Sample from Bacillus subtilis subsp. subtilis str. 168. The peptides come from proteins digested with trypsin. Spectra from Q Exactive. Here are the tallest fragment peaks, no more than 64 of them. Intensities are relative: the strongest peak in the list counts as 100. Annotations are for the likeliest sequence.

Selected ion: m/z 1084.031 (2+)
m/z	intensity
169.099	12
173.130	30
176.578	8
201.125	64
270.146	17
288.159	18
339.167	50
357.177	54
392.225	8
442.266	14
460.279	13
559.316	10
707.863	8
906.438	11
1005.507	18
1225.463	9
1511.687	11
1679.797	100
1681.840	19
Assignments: 169.099 -> int. PA | 173.130 -> a2 | 201.125 -> b2 | 270.146 -> b3-H2O | 288.159 -> b3 | 357.177 -> b4-H2O | 559.316 -> y5 | 906.438 -> y8 | 1005.507 -> y9 | 1679.797 -> y15
Best match: SLSSIPAYDDIVDTMGQNLK
Confidence: strong
Other candidates: nothing close
Mods: none; Explained intensity: 70%; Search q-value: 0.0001; From protein: Polyisoprenyl-teichoic acid--peptidoglycan teichoic acid transferase TagT (tagT, Q7WY78); Location: 244-263; Order not shown by the fragments: S1-L2, S4-I5, P6-I11, D13-M15, G16-K20